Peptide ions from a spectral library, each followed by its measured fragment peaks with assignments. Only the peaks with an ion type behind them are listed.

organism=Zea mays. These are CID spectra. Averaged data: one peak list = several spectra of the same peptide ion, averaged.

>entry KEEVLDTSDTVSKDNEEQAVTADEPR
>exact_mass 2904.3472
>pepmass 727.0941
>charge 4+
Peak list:
[401.207,76] y3
[486.248,68] b4
[516.232,188] y4
[559.756,87] b10(2+)
[587.270,401] y5
[599.330,78] b5
[688.317,999] y6
[706.986,60] b19(3+)
[714.356,144] b6
[773.683,74] b21(3+)
[787.383,326] y7
[815.406,86] b7
[858.417,219] y8
[895.909,95] b16(2+)
[951.922,65] b17-17(2+)
[960.429,191] b17(2+)
[969.446,55] y9-17
[986.472,62] y9
[1017.461,65] b9
[1024.454,91] b18(2+)
[1050.972,57] b19-18(2+)
[1059.974,171] b19(2+)
[1118.506,60] b10
END
ID confidence: firm, 99%